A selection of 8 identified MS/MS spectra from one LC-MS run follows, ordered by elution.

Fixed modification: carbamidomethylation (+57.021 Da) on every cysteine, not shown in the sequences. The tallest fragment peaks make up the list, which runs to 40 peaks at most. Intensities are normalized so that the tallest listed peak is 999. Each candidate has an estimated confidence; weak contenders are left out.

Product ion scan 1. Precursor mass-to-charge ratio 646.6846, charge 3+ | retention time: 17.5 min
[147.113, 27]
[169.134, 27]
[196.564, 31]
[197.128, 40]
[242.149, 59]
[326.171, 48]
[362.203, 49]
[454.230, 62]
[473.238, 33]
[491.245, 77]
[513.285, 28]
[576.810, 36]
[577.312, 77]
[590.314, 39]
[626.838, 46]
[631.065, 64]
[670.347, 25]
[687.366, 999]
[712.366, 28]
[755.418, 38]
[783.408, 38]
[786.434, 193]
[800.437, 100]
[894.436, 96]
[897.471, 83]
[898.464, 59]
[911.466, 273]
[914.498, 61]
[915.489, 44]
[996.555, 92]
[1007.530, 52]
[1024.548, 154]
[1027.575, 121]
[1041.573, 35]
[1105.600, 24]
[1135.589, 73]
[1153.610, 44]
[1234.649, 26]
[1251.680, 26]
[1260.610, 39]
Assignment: KREPSNAQLQVPVEQSK
Confidence in the match: almost certain, 99%
Also possible: n/a
Monoisotopic mass: 1937.0330 Da
Mass error: -0.6 ppm
Assigned peaks: y1 (147.11), int. VP-CO (169.13), int. VP (197.13), int. QL (242.15), int. PVE (326.17), y3 (362.20), int. PVEQ (454.23), y4-H2O (473.24), y4 (491.25), b10++ (576.81), y5 (590.31), y6-NH3 (670.35), y6 (687.37), b6 (712.37), a7 (755.42), b7 (783.41), y7 (786.43), b8-NH3 (894.44), y8-NH3 (897.47), b8 (911.47), y8 (914.50), a9 (996.56), b9-NH3 (1007.53), b9 (1024.55), y9 (1027.58), b10-NH3 (1135.59), b11-NH3 (1234.65), b11 (1251.68)

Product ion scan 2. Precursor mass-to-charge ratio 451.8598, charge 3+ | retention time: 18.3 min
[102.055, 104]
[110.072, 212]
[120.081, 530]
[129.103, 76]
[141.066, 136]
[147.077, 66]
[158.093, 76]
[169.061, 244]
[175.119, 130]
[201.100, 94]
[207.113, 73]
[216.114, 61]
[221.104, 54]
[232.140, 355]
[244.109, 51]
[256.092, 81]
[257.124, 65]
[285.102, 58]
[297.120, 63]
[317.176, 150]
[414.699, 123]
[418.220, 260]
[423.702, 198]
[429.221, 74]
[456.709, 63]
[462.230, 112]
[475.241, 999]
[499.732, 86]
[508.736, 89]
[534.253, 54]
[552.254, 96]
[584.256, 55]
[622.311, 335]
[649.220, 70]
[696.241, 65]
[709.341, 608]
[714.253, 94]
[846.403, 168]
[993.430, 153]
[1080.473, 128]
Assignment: EGSSM(ox)HSFGWGR
Confidence in the match: almost certain, 99%
Also possible: n/a
Monoisotopic mass: 1352.5568 Da
Mass error: +0.6 ppm
Assigned peaks: a1 (102.06), Imm-H (110.07), Imm-F (120.08), y1-NH3 (158.09), b2-H2O (169.06), y1 (175.12), y3-NH3++ (201.10), int. GW-CO (216.11), y2 (232.14), int. GW (244.11), b3-H2O (256.09), int. M(ox)H (285.10), y7-H2O++ (414.70), y3 (418.22), y7++ (423.70), y4 (475.24), y10-CH4SO++ (552.25), y10++ (584.26), y5 (622.31), y6 (709.34), b7-H2O (714.25), y7 (846.40), y8 (993.43), y9 (1080.47)

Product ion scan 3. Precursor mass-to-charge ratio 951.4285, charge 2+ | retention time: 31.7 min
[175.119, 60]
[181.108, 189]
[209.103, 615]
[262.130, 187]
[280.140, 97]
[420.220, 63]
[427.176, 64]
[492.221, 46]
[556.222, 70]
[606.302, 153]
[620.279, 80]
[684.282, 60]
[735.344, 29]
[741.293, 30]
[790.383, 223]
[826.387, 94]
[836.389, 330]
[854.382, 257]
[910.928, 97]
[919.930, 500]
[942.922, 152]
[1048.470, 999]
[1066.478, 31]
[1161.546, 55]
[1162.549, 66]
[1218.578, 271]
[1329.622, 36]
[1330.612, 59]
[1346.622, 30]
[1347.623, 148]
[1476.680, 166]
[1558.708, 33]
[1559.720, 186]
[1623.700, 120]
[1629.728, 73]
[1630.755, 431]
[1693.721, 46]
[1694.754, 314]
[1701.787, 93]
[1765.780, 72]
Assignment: HAAM(ox)EQGLPDTEWGSTR
Confidence in the match: almost certain, 99%
Also possible: n/a
Monoisotopic mass: 1900.8374 Da
Mass error: +2.7 ppm
Assigned peaks: y1 (175.12), a2 (181.11), b2 (209.10), b3-H2O (262.13), b3 (280.14), y4 (420.22), b4 (427.18), b5-CH4SO (492.22), b5 (556.22), y5 (606.30), b6-CH4SO (620.28), b6 (684.28), y6 (735.34), b7 (741.29), b8-CH4SO (790.38), a8 (826.39), y7 (836.39), b8 (854.38), precursor-NH3++ (942.92), y9 (1048.47), b10 (1066.48), y10 (1161.55), y10 isotope (1162.55), y11 (1218.58), y12-NH3 (1329.62), y12 (1346.62), y14-CH4SO (1558.71)

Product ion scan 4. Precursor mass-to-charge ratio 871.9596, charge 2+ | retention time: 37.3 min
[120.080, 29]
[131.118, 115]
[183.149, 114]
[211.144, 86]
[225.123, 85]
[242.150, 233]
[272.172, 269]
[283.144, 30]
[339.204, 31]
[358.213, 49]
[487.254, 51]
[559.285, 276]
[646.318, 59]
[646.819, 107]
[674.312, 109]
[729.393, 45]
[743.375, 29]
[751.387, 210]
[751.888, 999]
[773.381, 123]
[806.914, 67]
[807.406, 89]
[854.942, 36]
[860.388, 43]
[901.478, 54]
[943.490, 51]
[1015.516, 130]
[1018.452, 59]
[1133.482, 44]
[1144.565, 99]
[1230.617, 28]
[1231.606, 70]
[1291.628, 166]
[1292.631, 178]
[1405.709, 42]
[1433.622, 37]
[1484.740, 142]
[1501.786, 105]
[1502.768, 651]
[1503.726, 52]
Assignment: IQPIFENKVDGTEPR
Confidence in the match: almost certain, 99%
Also possible: n/a
Monoisotopic mass: 1741.8999 Da
Mass error: +2.7 ppm
Assigned peaks: Imm-F (120.08), int. PI-CO (183.15), int. PI (211.14), b2-NH3 (225.12), b2 (242.15), y2 (272.17), b3 (339.20), int. PIF (358.21), int. PIFE (487.25), y5 (559.29), y11++ (646.32), y6 (674.31), int. PIFENK (729.39), y13++ (751.39), y7 (773.38), y14-NH3++ (806.91), y8 (901.48), y9 (1015.52), y10 (1144.57), y11 (1291.63), y11 isotope (1292.63), y13-NH3 (1484.74), y13 (1501.79)

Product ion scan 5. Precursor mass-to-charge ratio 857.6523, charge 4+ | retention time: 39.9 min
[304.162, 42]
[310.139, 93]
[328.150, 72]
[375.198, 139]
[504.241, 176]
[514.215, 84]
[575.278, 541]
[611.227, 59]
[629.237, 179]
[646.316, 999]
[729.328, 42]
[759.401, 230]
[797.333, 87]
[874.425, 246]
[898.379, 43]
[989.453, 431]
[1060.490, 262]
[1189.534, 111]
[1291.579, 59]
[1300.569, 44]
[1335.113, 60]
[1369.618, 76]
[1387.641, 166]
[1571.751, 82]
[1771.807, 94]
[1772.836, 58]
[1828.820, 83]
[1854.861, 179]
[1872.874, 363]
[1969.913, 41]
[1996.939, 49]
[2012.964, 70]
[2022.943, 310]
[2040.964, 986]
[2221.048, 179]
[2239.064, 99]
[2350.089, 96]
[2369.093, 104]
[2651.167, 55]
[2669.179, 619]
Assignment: IVEEEEEKKEEAQAETPAPTEADDIAAEAER
Confidence in the match: almost certain, 99%
Also possible: n/a
Monoisotopic mass: 3426.5798 Da
Mass error: +0.1 ppm
Assigned peaks: y2 (304.16), int. ETP-H2O (310.14), int. ETP (328.15), y3 (375.20), y4 (504.24), int. PTEAD (514.22), y5 (575.28), int. PTEADD (629.24), y6 (646.32), b6 (729.33), y7 (759.40), y8 (874.43), y9 (989.45), y10 (1060.49), y11 (1189.53), b24++ (1335.11), y13-H2O (1369.62), y13 (1387.64), b13 (1571.75), b15 (1771.81), b16-H2O (1854.86), b16 (1872.87), b17 (1969.91), a18 (2012.96), b18-H2O (2022.94), b18 (2040.96), b20-H2O (2221.05), b20 (2239.06), b21-H2O (2350.09), b24-H2O (2651.17), b24 (2669.18)

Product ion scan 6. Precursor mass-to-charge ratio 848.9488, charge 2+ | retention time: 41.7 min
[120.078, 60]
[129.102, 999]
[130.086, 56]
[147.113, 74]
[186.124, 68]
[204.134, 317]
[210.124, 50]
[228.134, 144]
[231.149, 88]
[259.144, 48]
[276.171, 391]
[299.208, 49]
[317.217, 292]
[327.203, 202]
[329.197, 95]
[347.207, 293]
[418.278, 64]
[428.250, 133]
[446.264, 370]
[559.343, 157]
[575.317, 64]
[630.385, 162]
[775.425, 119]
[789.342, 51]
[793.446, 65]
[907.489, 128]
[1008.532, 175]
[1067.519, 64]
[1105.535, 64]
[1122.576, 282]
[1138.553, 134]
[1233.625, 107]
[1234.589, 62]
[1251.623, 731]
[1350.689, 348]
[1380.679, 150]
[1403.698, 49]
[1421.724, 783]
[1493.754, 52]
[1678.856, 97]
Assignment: FKAVENTNYAIELGK
Confidence in the match: almost certain, 99%
Also possible: n/a
Monoisotopic mass: 1695.8832 Da
Mass error: -0.1 ppm
Assigned peaks: Imm-F (120.08), y1-H2O (129.10), y1-NH3 (130.09), y1 (147.11), y2-H2O (186.12), y2 (204.13), b2-NH3 (259.14), b2 (276.17), y3-H2O (299.21), y3 (317.22), b3-H2O (329.20), b3 (347.21), y4-H2O (428.25), y4 (446.26), y5 (559.34), b5 (575.32), y6 (630.39), y7 (793.45), y8 (907.49), y9 (1008.53), b9 (1067.52), y10 (1122.58), b10 (1138.55), b11-H2O (1233.63), b11 (1251.62), y12 (1350.69), b12 (1380.68), y13-H2O (1403.70), y13 (1421.72), b13 (1493.75)

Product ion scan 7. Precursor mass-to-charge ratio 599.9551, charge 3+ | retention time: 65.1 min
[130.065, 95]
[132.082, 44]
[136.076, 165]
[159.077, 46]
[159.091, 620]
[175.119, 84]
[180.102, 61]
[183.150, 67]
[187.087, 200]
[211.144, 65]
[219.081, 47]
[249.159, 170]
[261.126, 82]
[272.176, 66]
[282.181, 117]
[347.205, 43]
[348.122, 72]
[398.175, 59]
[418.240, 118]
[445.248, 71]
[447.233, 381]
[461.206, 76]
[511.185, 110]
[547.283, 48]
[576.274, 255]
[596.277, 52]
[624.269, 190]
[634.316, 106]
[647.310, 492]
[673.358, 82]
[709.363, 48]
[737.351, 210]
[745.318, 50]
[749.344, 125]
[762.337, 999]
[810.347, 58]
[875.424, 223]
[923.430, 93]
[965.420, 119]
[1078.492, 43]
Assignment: IM(ox)AEYIWIDAEGNTR
Confidence in the match: almost certain, 99%
Also possible: n/a
Monoisotopic mass: 1796.8403 Da
Mass error: +1.7 ppm
Assigned peaks: Imm-Y (136.08), Imm-W (159.09), y1 (175.12), int. M(ox)A (219.08), b2 (261.13), int. M(ox)AE (348.12), y4 (447.23), b4 (461.21), int. M(ox)AEY (511.19), y5 (576.27), a5 (596.28), b5 (624.27), y6 (647.31), b6-CH4SO (673.36), a6 (709.36), b6 (737.35), y7-NH3 (745.32), y7 (762.34), y8 (875.42), b7 (923.43)
Probable second peptide in the scan: YIPLAYLSEDSEATAR, charge 3, m/z 600.30; its peaks: y3 (347.21), y4 (418.24), y5 (547.28), y6 (634.32), y7 (749.34), y9 (965.42)

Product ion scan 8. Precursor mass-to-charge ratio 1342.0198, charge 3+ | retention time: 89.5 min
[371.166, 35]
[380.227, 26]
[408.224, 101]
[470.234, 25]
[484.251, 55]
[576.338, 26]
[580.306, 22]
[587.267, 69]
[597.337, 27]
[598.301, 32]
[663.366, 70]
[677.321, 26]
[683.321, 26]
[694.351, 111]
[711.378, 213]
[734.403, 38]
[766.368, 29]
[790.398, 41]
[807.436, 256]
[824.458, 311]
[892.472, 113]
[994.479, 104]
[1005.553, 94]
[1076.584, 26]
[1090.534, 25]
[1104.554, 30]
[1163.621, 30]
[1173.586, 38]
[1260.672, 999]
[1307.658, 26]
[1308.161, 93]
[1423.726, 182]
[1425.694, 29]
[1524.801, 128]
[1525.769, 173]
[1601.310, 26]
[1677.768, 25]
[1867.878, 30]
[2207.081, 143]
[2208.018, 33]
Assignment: NINQQLIPTSTAEPGGPVPEIDEVTYPSALSAASTGGITK
Confidence in the match: highly likely, 90%
Also possible: n/a
Monoisotopic mass: 4023.0324 Da
Mass error: +1.3 ppm
Assigned peaks: int. NQQ (371.17), int. PGGPV (408.22), b4 (470.23), int. INQQ (484.25), y6 (576.34), int. PTSTAE (587.27), b5 (598.30), y7 (663.37), int. PEIDEV (683.32), b6-NH3 (694.35), b6 (711.38), y8 (734.40), b7-NH3 (807.44), b7 (824.46), y10 (892.47), y11 (1005.55), y12 (1076.58), y13 (1163.62), y14 (1260.67), y27++ (1307.66), y15 (1423.73), y16 (1524.80), y22 (2207.08)

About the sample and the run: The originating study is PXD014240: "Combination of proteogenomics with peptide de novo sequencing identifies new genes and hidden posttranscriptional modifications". The sample was sourced from Sordaria macrospora. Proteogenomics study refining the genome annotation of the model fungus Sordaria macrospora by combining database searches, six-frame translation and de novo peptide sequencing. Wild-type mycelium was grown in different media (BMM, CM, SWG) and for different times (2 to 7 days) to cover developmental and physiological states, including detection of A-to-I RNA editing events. Sample conditions: strain: R19027 (wild type); genotype: wild type; genome: PRJNA391581; material: mycelium; time: 7 days; medium: BMM liquid medium; method: trypsin digestion, pH 8. Cleavage enzyme: trypsin.